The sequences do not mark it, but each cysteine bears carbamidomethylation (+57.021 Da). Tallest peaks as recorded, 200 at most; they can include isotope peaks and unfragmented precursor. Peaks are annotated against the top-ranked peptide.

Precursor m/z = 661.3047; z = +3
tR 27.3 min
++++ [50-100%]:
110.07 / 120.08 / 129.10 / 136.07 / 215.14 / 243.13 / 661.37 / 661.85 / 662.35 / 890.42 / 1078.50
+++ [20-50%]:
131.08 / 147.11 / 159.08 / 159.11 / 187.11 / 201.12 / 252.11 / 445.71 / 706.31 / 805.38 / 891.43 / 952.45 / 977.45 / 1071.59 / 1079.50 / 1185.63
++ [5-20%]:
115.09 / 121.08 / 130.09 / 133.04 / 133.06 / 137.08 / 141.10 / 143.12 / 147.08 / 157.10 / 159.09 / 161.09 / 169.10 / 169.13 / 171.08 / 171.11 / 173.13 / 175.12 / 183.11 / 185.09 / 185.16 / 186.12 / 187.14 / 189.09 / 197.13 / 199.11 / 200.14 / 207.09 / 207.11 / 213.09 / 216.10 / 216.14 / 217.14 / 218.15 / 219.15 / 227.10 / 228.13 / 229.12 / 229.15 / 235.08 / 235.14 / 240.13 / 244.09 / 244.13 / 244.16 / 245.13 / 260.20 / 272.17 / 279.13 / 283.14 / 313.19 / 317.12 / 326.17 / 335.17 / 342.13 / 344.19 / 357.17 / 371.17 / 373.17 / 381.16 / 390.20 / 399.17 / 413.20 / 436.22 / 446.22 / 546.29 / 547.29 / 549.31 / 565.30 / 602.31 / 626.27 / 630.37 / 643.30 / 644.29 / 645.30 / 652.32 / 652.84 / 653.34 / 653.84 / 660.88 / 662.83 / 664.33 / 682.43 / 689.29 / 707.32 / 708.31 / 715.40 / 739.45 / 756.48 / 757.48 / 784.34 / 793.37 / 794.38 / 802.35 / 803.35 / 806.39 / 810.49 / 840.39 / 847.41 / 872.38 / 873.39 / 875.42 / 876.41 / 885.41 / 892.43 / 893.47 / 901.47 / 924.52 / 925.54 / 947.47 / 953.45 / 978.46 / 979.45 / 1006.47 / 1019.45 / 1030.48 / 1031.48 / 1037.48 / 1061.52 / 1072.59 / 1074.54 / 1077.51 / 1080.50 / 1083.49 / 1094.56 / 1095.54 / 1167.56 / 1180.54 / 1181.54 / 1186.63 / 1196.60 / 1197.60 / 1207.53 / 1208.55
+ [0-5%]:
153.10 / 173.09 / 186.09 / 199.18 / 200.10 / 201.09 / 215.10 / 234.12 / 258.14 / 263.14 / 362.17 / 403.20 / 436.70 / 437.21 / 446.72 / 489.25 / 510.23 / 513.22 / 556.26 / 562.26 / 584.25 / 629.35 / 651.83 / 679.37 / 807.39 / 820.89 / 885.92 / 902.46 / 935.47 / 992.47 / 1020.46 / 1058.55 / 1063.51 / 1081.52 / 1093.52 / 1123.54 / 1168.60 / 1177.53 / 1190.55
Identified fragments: 120.08 (imm. F); 121.08 (imm. F iso1); 129.10 (y1-H2O); 130.09 (y1-NH3); 131.08 (a2); 133.04 (imm. C(cam)); 147.11 (y1); 159.08 (b2); 228.13 (a3); 258.14 (y2-H2O); 313.19 (int PSK); 317.12 (int VCG); 373.17 (y3-NH3); 390.20 (y3); 546.29 (y5); 547.29 (y5 iso1); 644.29 (int PSKDDT); 689.29 (y6-NH3); 706.31 (y6); 707.32 (y6 iso1); 784.34 (b8-H2O); 802.35 (b8); 803.35 (b8 iso1); 805.38 (y7); 806.39 (y7 iso1); 807.39 (y7 iso2); 952.45 (y8); 953.45 (y8 iso1); 1083.49 (y9); 1180.54 (y10); 1181.54 (y10 iso1)
Putative peptide: SAPSKDDTPMFVCGVNEK
Match confidence: probable, 90%
Mods: only the fixed ones
Molecular formula: C83H132N22O30S2
Theoretical neutral mass: 1980.8921 Da
Error: +0.1 ppm
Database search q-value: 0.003
Observed mass: 1980.892 Da

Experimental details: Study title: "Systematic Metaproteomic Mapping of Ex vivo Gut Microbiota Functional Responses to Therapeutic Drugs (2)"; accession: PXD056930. The study tests how 312 therapeutic compounds affect the metaproteomes of six ex vivo cultured human gut microbiota, looking at functional redundancy and antimicrobial resistance proteins. This deposit holds two label-free runs from the drug-screen plates. Sample details: organism: human gut metagenome; material: feces (ex vivo cultured gut microbiota). The peptides come from proteins digested with trypsin. The measurements used Orbitrap Exploris 480 as the mass spectrometer and HCD for fragmentation.